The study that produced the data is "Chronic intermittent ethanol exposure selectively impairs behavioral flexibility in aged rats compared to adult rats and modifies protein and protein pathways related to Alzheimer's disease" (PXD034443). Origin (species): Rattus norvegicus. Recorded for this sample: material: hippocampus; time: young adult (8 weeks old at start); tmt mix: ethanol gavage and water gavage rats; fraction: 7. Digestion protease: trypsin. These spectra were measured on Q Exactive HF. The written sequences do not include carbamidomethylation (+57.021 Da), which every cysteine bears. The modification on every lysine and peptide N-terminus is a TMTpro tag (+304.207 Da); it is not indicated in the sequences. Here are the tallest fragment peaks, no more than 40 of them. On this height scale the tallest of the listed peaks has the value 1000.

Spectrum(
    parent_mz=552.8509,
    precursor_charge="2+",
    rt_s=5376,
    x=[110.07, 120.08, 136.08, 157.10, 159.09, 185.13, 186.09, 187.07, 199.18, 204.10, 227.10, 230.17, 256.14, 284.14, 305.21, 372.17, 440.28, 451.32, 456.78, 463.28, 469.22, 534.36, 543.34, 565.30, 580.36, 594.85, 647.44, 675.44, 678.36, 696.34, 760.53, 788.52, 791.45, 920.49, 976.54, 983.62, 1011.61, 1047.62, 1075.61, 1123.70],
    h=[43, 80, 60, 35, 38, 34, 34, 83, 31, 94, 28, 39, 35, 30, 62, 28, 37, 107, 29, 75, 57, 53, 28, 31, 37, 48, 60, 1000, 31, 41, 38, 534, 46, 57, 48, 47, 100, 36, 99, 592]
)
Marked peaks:
204.10,y(2) +AN
463.28,b(2) +GT
675.44,b(4) +VI
788.52,b(5) +I
186.09,y(2)-H2O
187.07,y(2)-NH3
534.36,a(3)
647.44,a(4)
760.53,a(5)
185.13,int(IA)
305.21,intact tag
Sequences that fit:
#1 GTVIIIAN (high)
Bond coverage: 4 of 7
Peptide ends: one end was not made by the enzyme
Order not fixed by the main ion series: G1-T2, V3-I4, A7-N8